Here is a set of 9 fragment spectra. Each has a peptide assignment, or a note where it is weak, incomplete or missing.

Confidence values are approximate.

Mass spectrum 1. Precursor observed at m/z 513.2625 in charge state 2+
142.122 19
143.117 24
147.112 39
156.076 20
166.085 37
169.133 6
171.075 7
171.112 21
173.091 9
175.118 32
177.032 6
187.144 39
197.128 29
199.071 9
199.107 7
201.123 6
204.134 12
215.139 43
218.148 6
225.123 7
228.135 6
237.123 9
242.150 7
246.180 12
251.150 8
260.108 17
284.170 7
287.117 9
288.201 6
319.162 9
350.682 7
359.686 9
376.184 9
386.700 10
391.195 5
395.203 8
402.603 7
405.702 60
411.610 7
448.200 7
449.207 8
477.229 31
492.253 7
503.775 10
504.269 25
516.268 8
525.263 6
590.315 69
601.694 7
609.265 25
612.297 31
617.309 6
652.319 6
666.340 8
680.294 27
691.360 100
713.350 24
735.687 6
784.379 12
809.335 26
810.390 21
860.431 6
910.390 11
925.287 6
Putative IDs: {"AVAHHTTAAF": "99%"}
Mods: none | Calculated mass: 1024.5090 Da | Cleavages seen: 7 of 9
What each peak is: a2 (143.117) | y1 (166.085) | b2 (171.112) | y2 (237.123) | b3 (242.150) | b7-H2O^2 (350.682) | b7^2 (359.686) | y4-H2O (391.195) | b8^2 (395.203) | y5-H2O (492.253) | b5 (516.268) | b6 (617.309) | y7 (784.379) | b9 (860.431)

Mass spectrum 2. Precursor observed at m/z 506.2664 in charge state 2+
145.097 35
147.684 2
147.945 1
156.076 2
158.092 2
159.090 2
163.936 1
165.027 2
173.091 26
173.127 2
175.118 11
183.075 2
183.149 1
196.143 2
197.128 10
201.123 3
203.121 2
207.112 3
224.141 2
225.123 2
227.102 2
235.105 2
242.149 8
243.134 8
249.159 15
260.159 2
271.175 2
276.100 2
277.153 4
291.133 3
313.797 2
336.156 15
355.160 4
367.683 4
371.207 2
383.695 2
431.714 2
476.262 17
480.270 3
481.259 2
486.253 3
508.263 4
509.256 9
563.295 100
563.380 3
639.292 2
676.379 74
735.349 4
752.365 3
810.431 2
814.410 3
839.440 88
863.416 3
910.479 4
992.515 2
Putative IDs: {"TAYLSGMLR": "99%"}
Mods: none | Calculated mass: 1010.5219 Da | Cleavages seen: 6 of 8
What each peak is: a2 (145.097) | y1-NH3 (158.092) | b2 (173.091) | int. LS-CO (173.127) | y1 (175.118) | int. LS (201.123) | int. AY-CO (207.112) | int. AY (235.105) | int. YL-CO (249.159) | y2-NH3 (271.175) | int. SGM (276.100) | int. YL (277.153) | b3 (336.156) | y4 (476.262) | y5 (563.295) | y6 (676.379) | y7 (839.440) | y8 (910.479)

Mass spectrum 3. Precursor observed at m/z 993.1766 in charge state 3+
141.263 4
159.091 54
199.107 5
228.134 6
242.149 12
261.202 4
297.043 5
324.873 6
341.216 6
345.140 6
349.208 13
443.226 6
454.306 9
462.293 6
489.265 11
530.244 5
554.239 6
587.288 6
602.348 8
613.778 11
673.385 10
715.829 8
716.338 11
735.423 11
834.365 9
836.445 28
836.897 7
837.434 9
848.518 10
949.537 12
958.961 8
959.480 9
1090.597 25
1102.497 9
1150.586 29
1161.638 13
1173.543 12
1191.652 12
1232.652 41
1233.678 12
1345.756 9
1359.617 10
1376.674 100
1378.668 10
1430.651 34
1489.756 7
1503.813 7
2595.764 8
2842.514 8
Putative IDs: {"FHFM[Oxidation]SPPPAQSMVQALELLYALGGLDK isolated at M+1": "50%", "FHFMSPPPAQSM[Oxidation]VQALELLYALGGLDK isolated at M+1": "40%"}
The doubt is over which residue is modified.
What each peak is, assuming the first: y5 (489.265) | y6 (602.348) | b11-NH3^2 (613.778) | y7 (673.385) | y8 (836.445) | b15^2 (836.897) | y9 (949.537) | y11 (1191.652) | y14 (1503.813)

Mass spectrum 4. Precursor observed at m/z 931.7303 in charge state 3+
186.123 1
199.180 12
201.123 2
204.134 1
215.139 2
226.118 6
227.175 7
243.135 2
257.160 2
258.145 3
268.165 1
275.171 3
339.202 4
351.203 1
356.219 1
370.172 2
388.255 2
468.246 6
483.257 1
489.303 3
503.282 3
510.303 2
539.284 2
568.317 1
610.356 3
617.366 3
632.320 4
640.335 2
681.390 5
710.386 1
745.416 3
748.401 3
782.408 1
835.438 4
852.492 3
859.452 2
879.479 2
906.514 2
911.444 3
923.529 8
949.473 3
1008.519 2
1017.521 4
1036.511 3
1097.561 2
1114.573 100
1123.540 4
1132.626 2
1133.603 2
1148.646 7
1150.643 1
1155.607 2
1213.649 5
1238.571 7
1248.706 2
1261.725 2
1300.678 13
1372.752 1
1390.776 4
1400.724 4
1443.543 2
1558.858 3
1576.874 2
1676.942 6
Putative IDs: {"LLEDGEDFNLGDALDSSNSMQTIQK with an iron(III) ion in place of three protons (+52.911 Da); the site is not settled": "90%"}
What each peak is: a2 (199.180) | b2 (227.175) | y2-H2O (257.160) | y2-NH3 (258.145) | y2 (275.171) | b3 (356.219) | y3 (388.255) | y4 (489.303) | y5 (617.366) | y6 (748.401) | y7 (835.438) | y17^2 (911.444) | y8 (949.473) | y9 (1036.511) | y10 (1123.540) | y11 (1238.571)

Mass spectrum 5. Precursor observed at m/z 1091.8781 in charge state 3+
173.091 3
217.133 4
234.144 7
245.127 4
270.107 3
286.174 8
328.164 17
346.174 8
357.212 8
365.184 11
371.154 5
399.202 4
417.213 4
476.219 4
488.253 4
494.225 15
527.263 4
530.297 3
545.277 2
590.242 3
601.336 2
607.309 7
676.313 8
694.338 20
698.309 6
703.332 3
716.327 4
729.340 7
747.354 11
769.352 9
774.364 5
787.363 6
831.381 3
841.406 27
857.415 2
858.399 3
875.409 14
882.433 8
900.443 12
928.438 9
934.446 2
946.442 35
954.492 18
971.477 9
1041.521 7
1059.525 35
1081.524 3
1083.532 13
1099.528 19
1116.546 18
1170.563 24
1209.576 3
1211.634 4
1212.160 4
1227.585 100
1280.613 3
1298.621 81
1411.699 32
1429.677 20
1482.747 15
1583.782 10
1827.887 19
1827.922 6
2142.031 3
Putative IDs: {"TAIAMGMAQALGPDTP[Oxidation]FTAIAGSEIFSLEMSK isolated at M+1": "50%", "TAIAMGMAQALGP[Oxidation]DTPFTAIAGSEIFSLEMSK isolated at M+1": "40%"}
The doubt is over which residue is modified.
What each peak is, assuming the first: b2 (173.091) | y2 (234.144) | int. GPD (270.107) | b3 (286.174) | b4 (357.212) | y3 (365.184) | int. GPDT (371.154) | y4-H2O (476.219) | b5 (488.253) | y4 (494.225) | b6-H2O (527.263) | b6 (545.277) | y5 (607.309) | b7 (676.313) | y6 (694.338) | b8-H2O (729.340) | b8 (747.354) | y7 (841.406) | y16-NH3^2 (857.415) | b9 (875.409) | b10-H2O (928.438) | b10 (946.442) | y8 (954.492) | b11-H2O (1041.521) | b11 (1059.525) | y9 (1083.532) | b12-NH3 (1099.528) | b12 (1116.546) | y10 (1170.563) | y11-H2O (1209.576) | y11 (1227.585) | y12-H2O (1280.613) | y12 (1298.621) | y13 (1411.699) | b15 (1429.677) | y14 (1482.747) | y15 (1583.782)

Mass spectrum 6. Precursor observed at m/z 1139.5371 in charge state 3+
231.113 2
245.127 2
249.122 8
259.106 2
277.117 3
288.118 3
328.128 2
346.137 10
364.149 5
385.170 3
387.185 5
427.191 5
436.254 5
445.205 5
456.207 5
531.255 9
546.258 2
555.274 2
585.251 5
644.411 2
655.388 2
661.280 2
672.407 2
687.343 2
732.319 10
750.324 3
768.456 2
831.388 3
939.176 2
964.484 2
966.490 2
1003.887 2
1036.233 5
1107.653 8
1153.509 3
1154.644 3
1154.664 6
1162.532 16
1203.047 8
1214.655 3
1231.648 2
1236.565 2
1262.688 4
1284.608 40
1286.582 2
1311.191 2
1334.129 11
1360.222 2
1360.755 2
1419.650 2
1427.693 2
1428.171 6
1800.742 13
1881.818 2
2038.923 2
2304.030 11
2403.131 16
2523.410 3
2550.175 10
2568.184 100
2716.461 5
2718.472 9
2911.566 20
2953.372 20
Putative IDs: {"EFSVTDAVPFPISLIWNHDSEDTEGVHEVF": "90%"}
Mods: none | Calculated mass: 3415.5885 Da | Cleavages seen: 8 of 29
What each peak is: int. PF (245.127) | a2 (249.122) | b2-H2O (259.106) | b2 (277.117) | int. TDA (288.118) | b3-H2O (346.137) | b3 (364.149) | int. VTDA (387.185) | b4-H2O (445.205) | y4 (531.255) | b5-H2O (546.258) | b6-H2O (661.280) | y6 (687.343) | b7-H2O (732.319) | b7 (750.324) | b8-H2O (831.388) | y20^2 (1162.532) | y22^2 (1284.608) | y23^2 (1334.129) | y15 (1800.742) | y22-H2O (2550.175) | y22 (2568.184)

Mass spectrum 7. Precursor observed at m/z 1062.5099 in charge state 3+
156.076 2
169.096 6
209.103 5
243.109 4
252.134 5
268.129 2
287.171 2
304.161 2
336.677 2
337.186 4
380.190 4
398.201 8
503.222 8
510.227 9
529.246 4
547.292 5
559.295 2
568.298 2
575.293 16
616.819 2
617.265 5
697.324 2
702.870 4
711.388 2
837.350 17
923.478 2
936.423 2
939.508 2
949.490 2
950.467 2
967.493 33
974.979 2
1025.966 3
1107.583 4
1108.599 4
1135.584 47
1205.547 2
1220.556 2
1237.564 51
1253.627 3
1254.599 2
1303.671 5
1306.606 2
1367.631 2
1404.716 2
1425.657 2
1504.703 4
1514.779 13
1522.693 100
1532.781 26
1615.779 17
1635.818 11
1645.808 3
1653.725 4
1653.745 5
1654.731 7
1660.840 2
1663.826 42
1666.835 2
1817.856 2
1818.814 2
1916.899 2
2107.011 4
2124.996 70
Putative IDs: {"RPSYAPPPTPAPATQMPSTPGFVGYNPYSH": "99%"}
Mods: none | Calculated mass: 3184.5077 Da | Cleavages seen: 17 of 29
What each peak is: y1 (156.076) | int. AP (169.096) | y2 (243.109) | b6^2 (336.677) | int. PAPA (337.186) | int. PATQ (398.201) | y4 (503.222) | int. PATQM (529.246) | b11-H2O^2 (559.295) | b11^2 (568.298) | b5 (575.293) | b12^2 (616.819) | y5 (617.265) | b14^2 (702.870) | y7 (837.350) | y8 (936.423) | a9 (939.508) | b9-H2O (949.490) | b9-NH3 (950.467) | b9 (967.493) | b19^2 (974.979) | y19^2 (1025.966) | b11 (1135.584) | y11 (1237.564) | b13 (1303.671) | b14 (1404.716) | y13 (1425.657) | y14-H2O (1504.703) | b15-H2O (1514.779) | y14 (1522.693) | b15 (1532.781) | a16 (1635.818) | b16-H2O (1645.808) | y15 (1653.745) | b16 (1663.826)

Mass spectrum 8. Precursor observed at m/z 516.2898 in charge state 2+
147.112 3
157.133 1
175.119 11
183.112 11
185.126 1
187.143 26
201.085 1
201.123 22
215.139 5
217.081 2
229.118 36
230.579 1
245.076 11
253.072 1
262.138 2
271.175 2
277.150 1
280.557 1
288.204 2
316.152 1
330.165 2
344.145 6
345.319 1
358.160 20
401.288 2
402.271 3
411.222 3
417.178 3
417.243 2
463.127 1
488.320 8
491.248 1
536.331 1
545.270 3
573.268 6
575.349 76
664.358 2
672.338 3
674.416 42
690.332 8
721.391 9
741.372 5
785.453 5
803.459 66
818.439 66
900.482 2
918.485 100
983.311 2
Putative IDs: {"IDEVSSLLR": "99%"}
Mods: none | Calculated mass: 1030.5659 Da | Cleavages seen: 8 of 8
What each peak is: y1 (175.119) | a2 (201.123) | int. DE-CO (217.081) | b2 (229.118) | int. DE (245.076) | y2-NH3 (271.175) | y2 (288.204) | int. EVS (316.152) | a3 (330.165) | int. DEV (344.145) | b3 (358.160) | y3 (401.288) | y4 (488.320) | y5 (575.349) | y6 (674.416) | y7-H2O (785.453) | y7 (803.459) | y8-H2O (900.482) | y8 (918.485)

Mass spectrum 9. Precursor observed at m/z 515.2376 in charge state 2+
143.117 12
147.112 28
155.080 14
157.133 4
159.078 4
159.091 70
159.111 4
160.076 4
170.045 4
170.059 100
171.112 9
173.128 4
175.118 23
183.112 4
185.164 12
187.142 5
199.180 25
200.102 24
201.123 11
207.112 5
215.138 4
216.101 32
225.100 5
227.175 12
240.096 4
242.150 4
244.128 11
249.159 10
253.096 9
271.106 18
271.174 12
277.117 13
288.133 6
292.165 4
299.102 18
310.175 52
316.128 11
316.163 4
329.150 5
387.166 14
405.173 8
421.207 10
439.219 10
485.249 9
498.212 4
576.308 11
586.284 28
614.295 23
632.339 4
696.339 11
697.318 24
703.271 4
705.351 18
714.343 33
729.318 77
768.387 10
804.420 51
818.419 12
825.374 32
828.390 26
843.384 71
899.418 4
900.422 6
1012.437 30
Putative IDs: {"WEQFEYK": "99%"}
Mods: none | Calculated mass: 1028.4603 Da | Cleavages seen: 6 of 6
What each peak is: y1 (147.112) | Imm-W (159.091) | a2 (288.133) | y2-H2O (292.165) | y2 (310.175) | b2 (316.128) | int. EQF-H2O (387.166) | int. EQF (405.173) | y3-H2O (421.207) | y3 (439.219) | y4 (586.284) | y5-H2O (696.339) | y5-NH3 (697.318) | b5-NH3 (703.271) | y5 (714.343) | y6-H2O (825.374) | y6 (843.384)

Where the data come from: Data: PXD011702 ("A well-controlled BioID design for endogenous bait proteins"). The sample analysed here came from Homo sapiens. The enzyme used for digestion was trypsin. Note that the instrument was Q Exactive. Fragment peaks have been charge-reduced to 1+ wherever their charge could be determined.